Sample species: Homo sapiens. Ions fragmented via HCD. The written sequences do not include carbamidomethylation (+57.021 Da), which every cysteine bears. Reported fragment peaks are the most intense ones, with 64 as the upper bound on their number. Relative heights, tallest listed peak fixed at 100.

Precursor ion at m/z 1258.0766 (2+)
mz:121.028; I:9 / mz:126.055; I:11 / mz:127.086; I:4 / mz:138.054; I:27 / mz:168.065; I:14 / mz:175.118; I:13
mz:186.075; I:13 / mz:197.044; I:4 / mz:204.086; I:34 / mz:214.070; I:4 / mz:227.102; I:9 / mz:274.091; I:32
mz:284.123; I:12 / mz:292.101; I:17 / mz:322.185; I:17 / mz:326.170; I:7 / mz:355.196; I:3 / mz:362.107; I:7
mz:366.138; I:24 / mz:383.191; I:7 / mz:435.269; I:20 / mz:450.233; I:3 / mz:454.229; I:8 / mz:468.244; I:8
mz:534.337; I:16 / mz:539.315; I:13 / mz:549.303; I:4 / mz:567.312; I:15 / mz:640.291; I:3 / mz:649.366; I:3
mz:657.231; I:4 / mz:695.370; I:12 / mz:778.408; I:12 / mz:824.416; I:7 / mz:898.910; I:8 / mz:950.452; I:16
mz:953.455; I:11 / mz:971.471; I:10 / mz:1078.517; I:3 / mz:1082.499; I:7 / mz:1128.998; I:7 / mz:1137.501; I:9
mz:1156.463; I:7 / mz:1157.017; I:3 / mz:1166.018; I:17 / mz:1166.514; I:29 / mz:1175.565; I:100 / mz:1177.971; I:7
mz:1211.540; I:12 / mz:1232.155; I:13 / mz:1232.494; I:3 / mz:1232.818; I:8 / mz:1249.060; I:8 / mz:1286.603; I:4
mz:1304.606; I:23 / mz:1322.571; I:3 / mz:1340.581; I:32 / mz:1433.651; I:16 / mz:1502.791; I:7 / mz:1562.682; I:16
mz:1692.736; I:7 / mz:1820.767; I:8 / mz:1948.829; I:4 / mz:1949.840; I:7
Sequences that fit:
  ALGPEVQEEEEEPQGDEDVLFR, firm
Molecular formula: C107H163N27O43 | Calculated monoisotopic mass: 2514.1398 Da | Error: -0.5 ppm | Bond coverage: 18 of 21 | Taxon: Homo sapiens | Neutral mass: 2514.139 Da | Residues whose order the peaks leave open: A1-L2, P4-E5, G15-D16
Fragment assignments: 175.118 -> y1 | 322.185 -> y2 | 435.269 -> y3 | 534.337 -> y4 | 649.366 -> y5 | 778.408 -> y6 | 950.452 -> y8 | 1078.517 -> y9 | 1175.565 -> y10 | 1304.606 -> y11 | 1433.651 -> y12 | 1562.682 -> y13 | 1820.767 -> y15 | 1948.829 -> y16 | 1137.501 -> y19++ | 1166.018 -> y20++ | 468.244 -> b5 | 567.312 -> b6 | 695.370 -> b7 | 824.416 -> b8 | 953.455 -> b9 | 1082.499 -> b10 | 1211.540 -> b11 | 1340.581 -> b12 | 1286.603 -> y11-H2O | 1128.998 -> y19-NH3++ | 1157.017 -> y20-H2O++ | 450.233 -> b5-H2O | 549.303 -> b6-H2O | 1322.571 -> b12-H2O | 539.315 -> a6 | 1249.060 -> p-H2O++ | 227.102 -> int PE | 284.123 -> int GPE | 326.170 -> int PEV | 383.191 -> int GPEV | 454.229 -> int PEVQ | 1166.514 -> y20++ 13C | 1949.840 -> y16 13C